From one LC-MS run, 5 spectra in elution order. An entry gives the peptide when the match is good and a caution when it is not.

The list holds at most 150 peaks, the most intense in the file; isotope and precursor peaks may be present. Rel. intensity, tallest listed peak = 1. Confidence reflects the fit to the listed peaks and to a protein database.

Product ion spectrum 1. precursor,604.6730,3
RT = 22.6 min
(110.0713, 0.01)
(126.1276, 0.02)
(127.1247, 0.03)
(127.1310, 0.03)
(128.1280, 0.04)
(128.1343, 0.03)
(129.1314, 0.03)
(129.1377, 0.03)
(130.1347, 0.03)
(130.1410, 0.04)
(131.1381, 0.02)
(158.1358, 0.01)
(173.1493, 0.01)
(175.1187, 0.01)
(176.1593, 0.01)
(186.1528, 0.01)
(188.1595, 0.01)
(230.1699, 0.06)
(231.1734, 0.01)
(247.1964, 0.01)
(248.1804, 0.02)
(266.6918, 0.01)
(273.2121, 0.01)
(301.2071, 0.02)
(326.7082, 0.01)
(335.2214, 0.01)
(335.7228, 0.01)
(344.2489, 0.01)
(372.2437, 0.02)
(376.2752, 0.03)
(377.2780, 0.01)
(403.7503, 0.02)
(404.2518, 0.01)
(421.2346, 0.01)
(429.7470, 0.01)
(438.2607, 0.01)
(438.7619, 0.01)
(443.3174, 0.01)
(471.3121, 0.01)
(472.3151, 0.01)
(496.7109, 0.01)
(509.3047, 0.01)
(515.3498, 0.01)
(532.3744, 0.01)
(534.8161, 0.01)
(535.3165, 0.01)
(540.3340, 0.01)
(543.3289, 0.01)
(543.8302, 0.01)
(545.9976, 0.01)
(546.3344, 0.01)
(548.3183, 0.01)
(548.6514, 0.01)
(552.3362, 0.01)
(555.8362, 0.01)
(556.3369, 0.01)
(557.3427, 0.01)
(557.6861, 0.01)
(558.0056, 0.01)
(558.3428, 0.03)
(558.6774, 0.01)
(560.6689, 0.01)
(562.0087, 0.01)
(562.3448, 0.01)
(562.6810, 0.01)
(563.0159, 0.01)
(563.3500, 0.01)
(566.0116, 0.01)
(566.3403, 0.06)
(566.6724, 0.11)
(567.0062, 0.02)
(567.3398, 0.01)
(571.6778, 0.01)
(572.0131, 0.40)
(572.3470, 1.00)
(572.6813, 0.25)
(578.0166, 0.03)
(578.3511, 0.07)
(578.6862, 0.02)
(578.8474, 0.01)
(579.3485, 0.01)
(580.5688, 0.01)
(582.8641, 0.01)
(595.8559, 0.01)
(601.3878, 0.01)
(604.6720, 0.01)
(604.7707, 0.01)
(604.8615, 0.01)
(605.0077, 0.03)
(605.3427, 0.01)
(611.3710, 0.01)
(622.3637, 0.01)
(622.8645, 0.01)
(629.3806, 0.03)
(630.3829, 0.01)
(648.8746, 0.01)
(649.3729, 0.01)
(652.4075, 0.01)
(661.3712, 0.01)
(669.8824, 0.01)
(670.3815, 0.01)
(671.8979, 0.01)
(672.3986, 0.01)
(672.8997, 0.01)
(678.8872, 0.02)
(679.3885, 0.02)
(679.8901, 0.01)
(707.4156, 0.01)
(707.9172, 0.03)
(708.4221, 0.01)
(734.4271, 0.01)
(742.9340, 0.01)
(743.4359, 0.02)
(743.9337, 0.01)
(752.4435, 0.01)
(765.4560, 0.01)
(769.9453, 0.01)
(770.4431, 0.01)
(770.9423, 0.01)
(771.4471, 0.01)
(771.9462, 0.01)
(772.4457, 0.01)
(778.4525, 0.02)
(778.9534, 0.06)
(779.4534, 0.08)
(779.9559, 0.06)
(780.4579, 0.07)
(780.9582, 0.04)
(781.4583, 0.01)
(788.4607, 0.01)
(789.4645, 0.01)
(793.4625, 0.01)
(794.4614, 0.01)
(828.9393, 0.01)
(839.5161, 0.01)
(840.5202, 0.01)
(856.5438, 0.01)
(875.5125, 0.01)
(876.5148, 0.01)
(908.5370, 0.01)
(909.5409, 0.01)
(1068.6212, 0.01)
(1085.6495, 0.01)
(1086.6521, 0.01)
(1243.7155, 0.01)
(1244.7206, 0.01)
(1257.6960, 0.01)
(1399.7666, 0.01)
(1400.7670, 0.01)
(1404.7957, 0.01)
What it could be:
#1 [TMT6plex]-AAVSAPLS[Phospho]HHRK[TMT6plex] 0.99
Monoisotopic mass: 1810.9973 Da; Organism: Mus musculus; Precursor neutral mass: 1810.997 Da
Annotation:
376.2752: y1
532.3744: y2
266.6918: y2++
335.2214: y3++
403.7503: y4++
301.2071: b1
372.2437: b2
471.3121: b3
558.3428: b4
629.3806: b5
839.5161: b7
515.3498: y2-NH3
652.4075: y3-NH3
326.7082: y3-NH3++
875.5125: y5-H3PO4
438.2607: y5-H3PO4++
1085.6495: y7-H3PO4
543.3289: y7-H3PO4++
1243.7155: y9-H3PO4
622.3637: y9-H3PO4++
671.8979: y10-H3PO4++
707.4156: y11-H3PO4++
540.3340: b4-H2O
611.3710: b5-H2O
908.5370: b8-H3PO4
669.8824: b11-H3PO4++
273.2121: a1
344.2489: a2
443.3174: a3
601.3878: a5
572.0131: parent-H3PO4+++
604.6720: parent+++
110.0713: imm(H)
230.1699: whole tag
126.1276: reporter ion
127.1247: reporter ion
127.1310: reporter ion
128.1280: reporter ion
128.1343: reporter ion
129.1314: reporter ion
129.1377: reporter ion
130.1347: reporter ion
130.1410: reporter ion
131.1381: reporter ion
231.1734: whole tag 13C
335.7228: y3++ 13C
377.2780: y1 13C
404.2518: y4++ 13C
438.7619: y5-H3PO4++ 13C
472.3151: b3 13C
543.8302: y7-H3PO4++ 13C
622.8645: y9-H3PO4++ 13C
630.3829: b5 13C
670.3815: b11-H3PO4++ 13C
672.3986: y10-H3PO4++ 13C
672.8997: y10-H3PO4++ 13C2
840.5202: b7 13C
876.5148: y5-H3PO4 13C
909.5409: b8-H3PO4 13C
1086.6521: y7-H3PO4 13C
1244.7206: y9-H3PO4 13C

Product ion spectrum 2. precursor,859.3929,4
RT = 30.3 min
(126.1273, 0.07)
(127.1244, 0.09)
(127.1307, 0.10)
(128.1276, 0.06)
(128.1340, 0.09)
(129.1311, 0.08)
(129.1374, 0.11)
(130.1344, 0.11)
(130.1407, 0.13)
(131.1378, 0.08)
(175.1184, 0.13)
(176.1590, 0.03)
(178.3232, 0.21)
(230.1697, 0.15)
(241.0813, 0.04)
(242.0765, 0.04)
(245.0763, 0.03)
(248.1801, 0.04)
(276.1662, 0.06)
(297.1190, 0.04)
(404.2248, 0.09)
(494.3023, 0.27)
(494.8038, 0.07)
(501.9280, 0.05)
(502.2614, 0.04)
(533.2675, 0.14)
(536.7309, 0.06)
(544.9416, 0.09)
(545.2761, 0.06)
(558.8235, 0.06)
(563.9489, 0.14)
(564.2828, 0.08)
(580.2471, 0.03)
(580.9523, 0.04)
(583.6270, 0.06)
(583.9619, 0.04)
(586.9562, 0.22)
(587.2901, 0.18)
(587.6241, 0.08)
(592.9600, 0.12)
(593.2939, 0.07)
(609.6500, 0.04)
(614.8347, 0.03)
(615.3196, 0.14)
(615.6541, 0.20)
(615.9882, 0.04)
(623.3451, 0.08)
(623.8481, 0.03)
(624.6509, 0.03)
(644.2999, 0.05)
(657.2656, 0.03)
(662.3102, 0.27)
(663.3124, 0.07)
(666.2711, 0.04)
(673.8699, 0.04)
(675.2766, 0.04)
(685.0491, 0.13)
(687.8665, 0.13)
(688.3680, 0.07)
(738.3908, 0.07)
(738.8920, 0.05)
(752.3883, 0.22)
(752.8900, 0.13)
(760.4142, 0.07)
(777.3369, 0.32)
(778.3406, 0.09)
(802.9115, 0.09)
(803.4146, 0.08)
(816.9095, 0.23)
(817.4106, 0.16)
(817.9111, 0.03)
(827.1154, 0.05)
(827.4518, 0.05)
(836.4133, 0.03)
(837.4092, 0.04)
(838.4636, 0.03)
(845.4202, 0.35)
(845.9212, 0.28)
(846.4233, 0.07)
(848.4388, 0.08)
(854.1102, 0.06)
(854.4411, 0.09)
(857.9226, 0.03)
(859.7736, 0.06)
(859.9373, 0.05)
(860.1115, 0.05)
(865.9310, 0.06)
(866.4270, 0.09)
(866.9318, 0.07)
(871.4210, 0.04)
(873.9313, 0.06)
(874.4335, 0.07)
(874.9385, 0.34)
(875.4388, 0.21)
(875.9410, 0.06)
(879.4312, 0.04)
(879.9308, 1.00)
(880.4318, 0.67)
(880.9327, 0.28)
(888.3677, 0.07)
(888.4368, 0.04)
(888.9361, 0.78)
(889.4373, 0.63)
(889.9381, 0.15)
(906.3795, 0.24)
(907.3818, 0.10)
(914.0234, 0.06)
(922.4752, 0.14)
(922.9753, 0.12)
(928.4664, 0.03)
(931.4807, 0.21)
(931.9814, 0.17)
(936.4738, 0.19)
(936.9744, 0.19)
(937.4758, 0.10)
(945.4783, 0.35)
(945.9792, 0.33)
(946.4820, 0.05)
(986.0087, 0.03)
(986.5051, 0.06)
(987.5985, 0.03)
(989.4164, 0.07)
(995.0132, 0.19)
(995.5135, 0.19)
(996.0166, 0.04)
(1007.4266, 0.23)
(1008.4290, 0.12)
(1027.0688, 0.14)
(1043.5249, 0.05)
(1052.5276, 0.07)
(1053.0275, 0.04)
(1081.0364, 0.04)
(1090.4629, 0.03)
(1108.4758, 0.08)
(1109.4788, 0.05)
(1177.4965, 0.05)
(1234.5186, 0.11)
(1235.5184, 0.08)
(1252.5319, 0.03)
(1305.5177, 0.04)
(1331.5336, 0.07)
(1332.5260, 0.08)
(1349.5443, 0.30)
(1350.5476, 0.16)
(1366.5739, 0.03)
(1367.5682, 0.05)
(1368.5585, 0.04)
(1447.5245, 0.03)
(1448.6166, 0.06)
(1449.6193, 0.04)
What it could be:
#1 [TMT6plex]-K[TMT6plex]REDEEEEEGS[Phospho]IVNGSTTEDEEQTR 0.80
#2 [TMT6plex]-K[TMT6plex]REDEEEEEGSIVNGS[Phospho]TTEDEEQTR 0.15
The site of the modification is ambiguous.
Organism: Mus musculus; Precursor neutral mass: 3433.542 Da
Annotation (top candidate):
175.1184: y1
276.1662: y2
404.2248: y3
533.2675: y4
662.3102: y5
777.3369: y6
906.3795: y7
1007.4266: y8
1108.4758: y9
1252.5319: y11
1366.5739: y12
987.5985: b4
494.3023: b4++
558.8235: b5++
623.3451: b6++
687.8665: b7++
752.3883: b8++
501.9280: b8+++
816.9095: b9++
544.9416: b9+++
845.4202: b10++
563.9489: b10+++
644.2999: y5-H2O
888.3677: y7-H2O
989.4164: y8-H2O
1090.4629: y9-H2O
1177.4965: y10-H2O
1234.5186: y11-H2O
1349.5443: y12-NH3
675.2766: y12-NH3++
1448.6166: y13-NH3
614.8347: b6-NH3++
836.4133: b10-H2O++
879.9308: b11-H3PO4++
936.4738: b12-H3PO4++
986.0087: b13-H3PO4++
245.0763: ED internal
230.1697: whole tag
126.1273: reporter ion
127.1244: reporter ion
127.1307: reporter ion
128.1276: reporter ion
128.1340: reporter ion
129.1311: reporter ion
129.1374: reporter ion
130.1344: reporter ion
130.1407: reporter ion
131.1378: reporter ion
494.8038: b4++ 13C
502.2614: b8+++ 13C
545.2761: b9+++ 13C
564.2828: b10+++ 13C
623.8481: b6++ 13C
663.3124: y5 13C
688.3680: b7++ 13C
752.8900: b8++ 13C
778.3406: y6 13C
817.4106: b9++ 13C
817.9111: b9++ 13C2
845.9212: b10++ 13C
846.4233: b10++ 13C2
880.4318: b11-H3PO4++ 13C
880.9327: b11-H3PO4++ 13C2
907.3818: y7 13C
936.9744: b12-H3PO4++ 13C
937.4758: b12-H3PO4++ 13C2
986.5051: b13-H3PO4++ 13C
1008.4290: y8 13C
1109.4788: y9 13C
1235.5184: y11-H2O 13C
1350.5476: y12-NH3 13C
1367.5682: y12 13C
1449.6193: y13-NH3 13C

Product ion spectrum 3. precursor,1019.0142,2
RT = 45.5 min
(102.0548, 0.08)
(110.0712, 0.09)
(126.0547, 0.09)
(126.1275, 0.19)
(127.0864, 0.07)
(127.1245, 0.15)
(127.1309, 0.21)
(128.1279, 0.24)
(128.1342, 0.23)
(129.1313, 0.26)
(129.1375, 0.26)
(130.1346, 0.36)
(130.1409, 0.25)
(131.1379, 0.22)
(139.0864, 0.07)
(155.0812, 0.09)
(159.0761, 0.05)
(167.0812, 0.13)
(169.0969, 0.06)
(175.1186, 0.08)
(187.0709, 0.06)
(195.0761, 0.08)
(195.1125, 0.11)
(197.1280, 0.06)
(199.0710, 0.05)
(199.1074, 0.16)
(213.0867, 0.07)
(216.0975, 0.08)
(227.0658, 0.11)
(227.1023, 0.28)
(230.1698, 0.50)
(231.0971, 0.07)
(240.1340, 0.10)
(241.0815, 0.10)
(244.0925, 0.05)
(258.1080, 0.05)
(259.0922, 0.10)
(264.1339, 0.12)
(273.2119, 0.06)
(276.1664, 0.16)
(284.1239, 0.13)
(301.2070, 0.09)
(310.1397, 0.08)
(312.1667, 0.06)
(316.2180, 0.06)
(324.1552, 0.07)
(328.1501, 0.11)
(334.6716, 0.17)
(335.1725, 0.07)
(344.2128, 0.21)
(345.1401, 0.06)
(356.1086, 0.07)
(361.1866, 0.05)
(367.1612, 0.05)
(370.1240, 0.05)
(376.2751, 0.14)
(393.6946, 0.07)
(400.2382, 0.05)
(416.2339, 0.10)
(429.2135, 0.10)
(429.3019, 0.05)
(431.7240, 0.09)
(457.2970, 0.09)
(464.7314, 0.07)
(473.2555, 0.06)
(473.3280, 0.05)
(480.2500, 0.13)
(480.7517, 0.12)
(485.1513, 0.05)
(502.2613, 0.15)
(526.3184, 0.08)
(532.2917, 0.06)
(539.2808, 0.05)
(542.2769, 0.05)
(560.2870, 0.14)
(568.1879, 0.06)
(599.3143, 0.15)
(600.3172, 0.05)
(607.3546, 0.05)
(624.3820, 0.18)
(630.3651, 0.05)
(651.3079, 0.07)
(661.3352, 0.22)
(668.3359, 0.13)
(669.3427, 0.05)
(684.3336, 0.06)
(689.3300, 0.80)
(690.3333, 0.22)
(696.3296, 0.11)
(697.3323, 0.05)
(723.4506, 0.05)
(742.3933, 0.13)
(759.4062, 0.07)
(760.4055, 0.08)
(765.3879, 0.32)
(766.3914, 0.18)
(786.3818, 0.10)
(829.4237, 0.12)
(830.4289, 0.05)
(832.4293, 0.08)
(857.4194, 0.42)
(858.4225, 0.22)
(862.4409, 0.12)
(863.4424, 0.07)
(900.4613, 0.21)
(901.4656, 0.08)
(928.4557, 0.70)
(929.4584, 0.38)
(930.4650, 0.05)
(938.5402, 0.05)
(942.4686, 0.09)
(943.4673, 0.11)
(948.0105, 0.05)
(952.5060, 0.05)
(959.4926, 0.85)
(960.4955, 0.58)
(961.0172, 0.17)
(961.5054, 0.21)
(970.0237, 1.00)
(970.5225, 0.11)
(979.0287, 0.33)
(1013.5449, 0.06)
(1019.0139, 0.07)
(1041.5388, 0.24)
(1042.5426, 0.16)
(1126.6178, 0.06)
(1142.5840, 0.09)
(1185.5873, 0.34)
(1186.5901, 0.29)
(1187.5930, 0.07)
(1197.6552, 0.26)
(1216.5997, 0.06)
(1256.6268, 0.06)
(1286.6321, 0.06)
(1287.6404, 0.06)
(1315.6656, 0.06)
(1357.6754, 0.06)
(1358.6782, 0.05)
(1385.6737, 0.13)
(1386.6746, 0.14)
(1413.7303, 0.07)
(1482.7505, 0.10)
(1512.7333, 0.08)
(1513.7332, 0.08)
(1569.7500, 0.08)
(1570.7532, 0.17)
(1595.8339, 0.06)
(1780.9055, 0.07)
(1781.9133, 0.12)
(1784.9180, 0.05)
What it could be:
#1 [TMT6plex]-NLS[Phospho]TDASTNTVPVVGPR 0.95
Monoisotopic mass: 2036.0142 Da; Organism: Mus musculus; Precursor neutral mass: 2036.014 Da
Annotation:
175.1186: y1
624.3820: y6
723.4506: y7
938.5402: y9
1126.6178: y11
1197.6552: y12
1413.7303: y14
344.2128: b1
457.2970: b2
312.1667: y3-NH3
607.3546: y6-NH3
1482.7505: y15-H3PO4
1595.8339: y16-H3PO4
526.3184: b3-H3PO4
742.3933: b5-H3PO4
900.4613: b7-H3PO4
1216.5997: b10-H3PO4
1315.6656: b11-H3PO4
316.2180: a1
429.3019: a2
970.0237: parent-H3PO4++
1019.0139: parent++
230.1698: whole tag
126.1275: reporter ion
127.1245: reporter ion
127.1309: reporter ion
128.1279: reporter ion
128.1342: reporter ion
129.1313: reporter ion
129.1375: reporter ion
130.1346: reporter ion
130.1409: reporter ion
131.1379: reporter ion
901.4656: b7-H3PO4 13C
970.5225: parent-H3PO4++ 13C

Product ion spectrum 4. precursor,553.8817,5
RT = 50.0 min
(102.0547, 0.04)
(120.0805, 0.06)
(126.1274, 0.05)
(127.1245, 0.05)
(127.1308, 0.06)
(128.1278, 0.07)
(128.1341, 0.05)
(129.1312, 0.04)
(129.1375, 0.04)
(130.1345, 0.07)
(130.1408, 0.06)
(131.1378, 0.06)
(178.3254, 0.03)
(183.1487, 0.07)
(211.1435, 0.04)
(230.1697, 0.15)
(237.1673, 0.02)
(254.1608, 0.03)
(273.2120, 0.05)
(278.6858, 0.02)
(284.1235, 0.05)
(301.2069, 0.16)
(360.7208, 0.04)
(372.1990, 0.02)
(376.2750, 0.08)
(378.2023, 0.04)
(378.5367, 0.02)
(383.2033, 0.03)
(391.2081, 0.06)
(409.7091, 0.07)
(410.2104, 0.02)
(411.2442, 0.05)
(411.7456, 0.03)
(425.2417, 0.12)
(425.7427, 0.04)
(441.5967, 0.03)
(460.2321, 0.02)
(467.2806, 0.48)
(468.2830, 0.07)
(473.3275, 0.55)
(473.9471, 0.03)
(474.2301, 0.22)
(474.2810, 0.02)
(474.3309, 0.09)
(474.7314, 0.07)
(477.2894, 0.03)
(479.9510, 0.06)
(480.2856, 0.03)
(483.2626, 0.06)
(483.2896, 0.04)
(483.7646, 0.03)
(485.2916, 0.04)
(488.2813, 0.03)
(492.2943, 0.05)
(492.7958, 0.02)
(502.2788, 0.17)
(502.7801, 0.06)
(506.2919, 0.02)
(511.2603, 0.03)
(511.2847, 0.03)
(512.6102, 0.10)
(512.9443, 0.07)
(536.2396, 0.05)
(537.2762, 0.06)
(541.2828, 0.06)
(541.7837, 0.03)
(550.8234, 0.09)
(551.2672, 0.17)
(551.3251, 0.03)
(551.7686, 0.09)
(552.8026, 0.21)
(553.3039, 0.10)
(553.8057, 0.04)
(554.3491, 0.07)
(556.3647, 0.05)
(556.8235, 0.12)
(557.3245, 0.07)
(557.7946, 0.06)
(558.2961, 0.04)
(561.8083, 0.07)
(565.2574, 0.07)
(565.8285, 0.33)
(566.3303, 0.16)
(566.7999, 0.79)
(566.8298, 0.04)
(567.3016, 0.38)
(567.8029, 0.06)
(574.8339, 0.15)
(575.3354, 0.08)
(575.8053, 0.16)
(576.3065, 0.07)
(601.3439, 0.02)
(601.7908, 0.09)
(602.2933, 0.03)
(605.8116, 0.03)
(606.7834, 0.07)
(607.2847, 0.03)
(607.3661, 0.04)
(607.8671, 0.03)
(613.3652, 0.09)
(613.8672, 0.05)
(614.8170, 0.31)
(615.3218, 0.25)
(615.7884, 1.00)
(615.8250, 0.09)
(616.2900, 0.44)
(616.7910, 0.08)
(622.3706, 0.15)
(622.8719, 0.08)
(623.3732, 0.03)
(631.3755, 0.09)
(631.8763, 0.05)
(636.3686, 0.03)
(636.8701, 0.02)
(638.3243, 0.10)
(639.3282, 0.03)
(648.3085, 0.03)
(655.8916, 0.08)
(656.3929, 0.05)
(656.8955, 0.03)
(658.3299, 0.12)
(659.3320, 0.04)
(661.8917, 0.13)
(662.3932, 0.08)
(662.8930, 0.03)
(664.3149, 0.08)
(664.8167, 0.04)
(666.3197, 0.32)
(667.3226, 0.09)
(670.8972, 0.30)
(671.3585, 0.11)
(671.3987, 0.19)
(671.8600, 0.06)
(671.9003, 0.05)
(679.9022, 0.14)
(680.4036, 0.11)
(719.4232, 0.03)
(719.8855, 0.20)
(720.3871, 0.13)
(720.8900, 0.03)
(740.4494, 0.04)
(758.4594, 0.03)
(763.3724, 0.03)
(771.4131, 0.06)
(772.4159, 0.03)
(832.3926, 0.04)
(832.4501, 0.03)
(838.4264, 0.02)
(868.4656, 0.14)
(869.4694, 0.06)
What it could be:
#1 [TMT6plex]-APS[Phospho]PREPGEPPLFSRPST[Phospho]PK[TMT6plex] 0.95
Monoisotopic mass: 2764.3756 Da; Organism: Mus musculus; Precursor neutral mass: 2764.372 Da
Annotation:
376.2750: y1
473.3275: y2
237.1673: y2++
838.4264: y5
541.2828: y7++
614.8170: y8++
671.3585: y9++
719.8855: y10++
512.6102: y11+++
301.2069: b1
565.2574: b3
409.7091: b5++
474.2301: b6++
551.2672: b8++
615.7884: b9++
664.3149: b10++
556.3647: y3-H3PO4
278.6858: y3-H3PO4++
740.4494: y5-H3PO4
492.2943: y7-H3PO4++
565.8285: y8-H3PO4++
605.8116: y8-H2O++
622.3706: y9-H3PO4++
670.8972: y10-H3PO4++
719.4232: y11-H3PO4++
467.2806: b3-H3PO4
360.7208: b5-H3PO4++
425.2417: b6-H3PO4++
502.2788: b8-H3PO4++
566.7999: b9-H3PO4++
606.7834: b9-H2O++
273.2120: a1
183.1487: PL-CO internal
211.1435: PL internal
254.1608: PR internal
284.1235: EPG internal
383.2033: PRE internal
391.2081: FSR internal
537.2762: PREPG internal
601.3439: PLFSR internal
666.3197: PREPGE internal
102.0547: imm(E)
120.0805: imm(F)
230.1697: whole tag
126.1274: reporter ion
127.1245: reporter ion
127.1308: reporter ion
128.1278: reporter ion
128.1341: reporter ion
129.1312: reporter ion
129.1375: reporter ion
130.1345: reporter ion
130.1408: reporter ion
131.1378: reporter ion
410.2104: b5++ 13C
425.7427: b6-H3PO4++ 13C
468.2830: b3-H3PO4 13C
474.7314: b6++ 13C
492.7958: y7-H3PO4++ 13C
502.7801: b8-H3PO4++ 13C
512.9443: y11+++ 13C
541.7837: y7++ 13C
551.7686: b8++ 13C
566.3303: y8-H3PO4++ 13C
566.8298: y8-H3PO4++ 13C2
567.3016: b9-H3PO4++ 13C
567.8029: b9-H3PO4++ 13C2
607.2847: b9-H2O++ 13C
615.3218: y8++ 13C
615.8250: y8++ 13C2
616.2900: b9++ 13C
616.7910: b9++ 13C2
622.8719: y9-H3PO4++ 13C
623.3732: y9-H3PO4++ 13C2
664.8167: b10++ 13C
667.3226: PREPGE internal 13C
671.3987: y10-H3PO4++ 13C
671.8600: y9++ 13C
671.9003: y10-H3PO4++ 13C2
720.3871: y10++ 13C
720.8900: y10++ 13C2

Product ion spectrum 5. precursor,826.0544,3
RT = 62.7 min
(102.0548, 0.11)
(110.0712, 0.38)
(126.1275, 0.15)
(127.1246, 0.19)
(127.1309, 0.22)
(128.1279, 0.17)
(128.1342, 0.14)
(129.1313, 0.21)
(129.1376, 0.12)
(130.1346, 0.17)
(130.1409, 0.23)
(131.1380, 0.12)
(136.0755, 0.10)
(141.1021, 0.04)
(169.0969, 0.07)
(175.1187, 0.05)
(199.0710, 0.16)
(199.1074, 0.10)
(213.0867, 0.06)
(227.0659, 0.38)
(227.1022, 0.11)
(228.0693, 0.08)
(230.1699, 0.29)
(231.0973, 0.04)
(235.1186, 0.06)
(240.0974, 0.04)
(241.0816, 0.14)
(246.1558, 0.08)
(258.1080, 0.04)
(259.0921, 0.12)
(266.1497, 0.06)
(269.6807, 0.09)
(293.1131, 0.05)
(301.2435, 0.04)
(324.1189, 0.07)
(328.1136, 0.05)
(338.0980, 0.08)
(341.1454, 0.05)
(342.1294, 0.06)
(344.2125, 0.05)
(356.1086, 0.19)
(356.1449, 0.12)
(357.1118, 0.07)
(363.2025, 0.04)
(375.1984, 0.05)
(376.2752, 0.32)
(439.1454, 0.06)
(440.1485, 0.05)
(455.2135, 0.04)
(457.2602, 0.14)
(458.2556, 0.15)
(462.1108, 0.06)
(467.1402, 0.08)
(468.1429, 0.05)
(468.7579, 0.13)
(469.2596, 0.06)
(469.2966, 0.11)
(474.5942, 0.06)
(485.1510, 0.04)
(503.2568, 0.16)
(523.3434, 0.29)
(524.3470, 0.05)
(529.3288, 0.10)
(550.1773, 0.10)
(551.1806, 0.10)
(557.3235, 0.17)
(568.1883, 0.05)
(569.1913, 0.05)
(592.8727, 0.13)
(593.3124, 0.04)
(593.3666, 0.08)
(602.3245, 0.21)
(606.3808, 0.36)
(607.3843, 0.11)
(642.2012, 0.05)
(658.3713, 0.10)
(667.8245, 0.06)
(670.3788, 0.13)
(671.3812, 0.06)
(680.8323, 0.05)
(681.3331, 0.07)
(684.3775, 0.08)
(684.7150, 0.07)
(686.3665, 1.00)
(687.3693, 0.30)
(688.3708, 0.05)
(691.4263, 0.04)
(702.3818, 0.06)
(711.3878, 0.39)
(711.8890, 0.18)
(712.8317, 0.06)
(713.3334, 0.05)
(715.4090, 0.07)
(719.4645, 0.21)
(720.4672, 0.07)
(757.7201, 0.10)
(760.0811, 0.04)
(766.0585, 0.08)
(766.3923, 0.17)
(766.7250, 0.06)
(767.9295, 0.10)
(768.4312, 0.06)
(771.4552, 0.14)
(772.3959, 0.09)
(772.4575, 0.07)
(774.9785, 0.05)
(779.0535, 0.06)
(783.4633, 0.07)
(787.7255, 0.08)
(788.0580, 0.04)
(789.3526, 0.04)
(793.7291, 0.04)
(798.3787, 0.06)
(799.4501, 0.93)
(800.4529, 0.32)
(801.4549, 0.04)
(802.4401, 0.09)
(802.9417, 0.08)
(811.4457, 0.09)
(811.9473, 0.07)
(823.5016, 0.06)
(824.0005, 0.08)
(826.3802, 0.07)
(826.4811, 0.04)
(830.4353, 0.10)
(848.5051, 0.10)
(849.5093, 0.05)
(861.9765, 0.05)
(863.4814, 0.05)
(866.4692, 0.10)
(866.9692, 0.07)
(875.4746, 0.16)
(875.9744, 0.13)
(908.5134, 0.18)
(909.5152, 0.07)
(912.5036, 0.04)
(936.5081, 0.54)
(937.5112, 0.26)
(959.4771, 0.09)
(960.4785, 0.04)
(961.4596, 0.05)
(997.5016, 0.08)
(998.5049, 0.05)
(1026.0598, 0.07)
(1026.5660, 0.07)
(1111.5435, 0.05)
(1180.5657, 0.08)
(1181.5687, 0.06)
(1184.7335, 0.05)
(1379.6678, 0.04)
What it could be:
#1 [TMT6plex]-NNVEIHPTS[Phospho]NC[Methylthio]EIM[Oxidation]FK[TMT6plex] 0.65
#2 [TMT6plex]-NNVEIHPT[Phospho]SNC[Methylthio]EIM[Oxidation]FK[TMT6plex] 0.30
The site of the modification is ambiguous.
Organism: Mus musculus; Precursor neutral mass: 2475.141 Da
Annotation (top candidate):
376.2752: y1
523.3434: y2
670.3788: y3
783.4633: y4
912.5036: y5
344.2125: b1
458.2556: b2
557.3235: b3
686.3665: b4
799.4501: b5
936.5081: b6
468.7579: b6++
606.3808: y3-CH4SO
719.4645: y4-CH4SO
848.5051: y5-CH4SO
997.5016: y6-CH4SO
1111.5435: y7-CH4SO
602.3245: b9-H3PO4++
529.3288: a3
658.3713: a4
771.4552: a5
908.5134: a6
102.0548: imm(E)
110.0712: imm(H)
230.1699: whole tag
126.1275: reporter ion
127.1246: reporter ion
127.1309: reporter ion
128.1279: reporter ion
128.1342: reporter ion
129.1313: reporter ion
129.1376: reporter ion
130.1346: reporter ion
130.1409: reporter ion
131.1380: reporter ion
469.2596: b6++ 13C
524.3470: y2 13C
607.3843: y3-CH4SO 13C
671.3812: y3 13C
687.3693: b4 13C
688.3708: b4 13C2
720.4672: y4-CH4SO 13C
772.4575: a5 13C
800.4529: b5 13C
801.4549: b5 13C2
849.5093: y5-CH4SO 13C
909.5152: a6 13C
937.5112: b6 13C
998.5049: y6-CH4SO 13C

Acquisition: The material is from Mus musculus. Digestion enzyme: trypsin. The data come from Orbitrap Fusion Lumos.